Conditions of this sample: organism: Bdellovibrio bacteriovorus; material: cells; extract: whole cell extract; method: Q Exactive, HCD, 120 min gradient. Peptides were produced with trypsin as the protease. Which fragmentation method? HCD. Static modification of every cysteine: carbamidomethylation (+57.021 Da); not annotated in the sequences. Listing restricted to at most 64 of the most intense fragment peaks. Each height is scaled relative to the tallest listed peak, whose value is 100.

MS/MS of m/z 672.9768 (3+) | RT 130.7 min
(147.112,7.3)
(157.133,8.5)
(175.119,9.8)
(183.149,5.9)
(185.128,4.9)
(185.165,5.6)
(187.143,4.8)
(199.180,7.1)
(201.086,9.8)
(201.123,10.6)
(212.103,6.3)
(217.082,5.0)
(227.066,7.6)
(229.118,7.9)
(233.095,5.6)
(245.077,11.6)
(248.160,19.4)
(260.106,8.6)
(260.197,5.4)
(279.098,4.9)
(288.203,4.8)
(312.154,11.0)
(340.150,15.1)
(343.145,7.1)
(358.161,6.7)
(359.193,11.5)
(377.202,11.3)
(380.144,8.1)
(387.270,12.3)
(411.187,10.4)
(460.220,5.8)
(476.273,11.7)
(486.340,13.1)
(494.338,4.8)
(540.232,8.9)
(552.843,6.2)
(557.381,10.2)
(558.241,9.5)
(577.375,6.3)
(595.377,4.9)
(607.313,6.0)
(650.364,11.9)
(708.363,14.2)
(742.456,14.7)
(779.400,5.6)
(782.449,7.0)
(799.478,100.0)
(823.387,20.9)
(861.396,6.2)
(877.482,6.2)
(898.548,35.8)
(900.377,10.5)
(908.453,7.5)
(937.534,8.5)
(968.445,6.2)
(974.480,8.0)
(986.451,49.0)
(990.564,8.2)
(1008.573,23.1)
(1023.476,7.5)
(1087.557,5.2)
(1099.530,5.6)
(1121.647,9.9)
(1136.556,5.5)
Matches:
#1 EDIAEMQTIYDTMVETK	0.99
PTMs: none
Elemental formula: C85H137N19O33S2
Intensity explained: 36%
Bonds covered: 12 of 16
Measured neutral mass: 2015.909 Da
Fragment annotation: 147.11 (y1); 217.08 (a2); 227.07 (b2-H2O); 245.08 (b2); 248.16 (y2); 340.15 (b3-H2O); 358.16 (b3); 359.19 (y3-H2O); 377.20 (y3); 380.14 (int(YDT)); 411.19 (b4-H2O); 476.27 (y4); 540.23 (b5-H2O); 558.24 (b5); 607.31 (y5); 708.36 (y6); 823.39 (y7); 900.38 (b8-H2O); 968.45 (y8-H2O); 986.45 (y8); 1099.53 (y9)
Likely co-fragmented peptide: ILGPITIGDGALVGANAVVIR, charge 3, m/z 673.74; its peaks: 175.12 (y1); 288.20 (y2); 387.27 (y3); 486.34 (y4); 494.34 (b5); 557.38 (y5); 595.38 (b6); 742.46 (y7); 799.48 (y8); 898.55 (y9); 937.53 (b10); 1008.57 (b11)